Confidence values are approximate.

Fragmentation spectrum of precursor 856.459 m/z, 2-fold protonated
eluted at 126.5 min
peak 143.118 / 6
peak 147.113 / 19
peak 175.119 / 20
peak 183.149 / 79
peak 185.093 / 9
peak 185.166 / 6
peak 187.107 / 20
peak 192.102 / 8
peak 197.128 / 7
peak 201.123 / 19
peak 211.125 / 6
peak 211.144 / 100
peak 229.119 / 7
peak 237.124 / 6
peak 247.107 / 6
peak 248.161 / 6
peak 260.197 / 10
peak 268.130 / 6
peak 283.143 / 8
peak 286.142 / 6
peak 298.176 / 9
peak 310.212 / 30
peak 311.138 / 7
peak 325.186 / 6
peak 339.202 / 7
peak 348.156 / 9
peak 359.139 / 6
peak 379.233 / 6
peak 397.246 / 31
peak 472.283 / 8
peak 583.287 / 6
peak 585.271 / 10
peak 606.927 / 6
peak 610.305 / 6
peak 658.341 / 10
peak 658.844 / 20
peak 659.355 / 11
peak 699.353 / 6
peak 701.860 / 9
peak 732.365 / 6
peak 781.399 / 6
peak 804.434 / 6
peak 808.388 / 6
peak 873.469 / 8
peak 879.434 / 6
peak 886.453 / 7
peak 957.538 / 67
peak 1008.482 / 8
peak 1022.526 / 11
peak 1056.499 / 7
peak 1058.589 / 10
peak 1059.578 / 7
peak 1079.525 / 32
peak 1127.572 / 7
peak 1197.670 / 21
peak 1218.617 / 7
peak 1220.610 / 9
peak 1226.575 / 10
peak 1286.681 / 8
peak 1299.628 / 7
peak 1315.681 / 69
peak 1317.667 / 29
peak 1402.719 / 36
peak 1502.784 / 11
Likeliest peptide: PLVSPC[+57.0215]TPAGVMEILK (99%)
Theoretical neutral mass: 1710.9049 Da
Explained intensity: 56%
Taxon: Bdellovibrio bacteriovorus
Precursor neutral mass: 1710.903 Da
Residues the ladder does not order: P1-L2, P8-I14
Peaks accounted for: y1 (147.113) | y2 (260.197) | y9 (957.538) | y10 (1058.589) | y11 (1218.617) | y12 (1315.681) | y12++ (658.341) | y13 (1402.719) | y13++ (701.860) | b2 (211.144) | b3 (310.212) | b4 (397.246) | b4-H2O (379.233) | a2 (183.149) | int(SP) (185.093) | int(VS) (187.107) | int(PAGV) (325.186) | int(PC[+57.0215]T) (359.139) | int(PAGVME) (585.271)

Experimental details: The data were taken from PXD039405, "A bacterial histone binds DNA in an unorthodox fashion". Conditions of this sample: organism: Bdellovibrio bacteriovorus; material: cells; extract: whole cell extract; method: Q Exactive, HCD, 120 min gradient. Protease: trypsin. The data were collected using HCD fragmentation.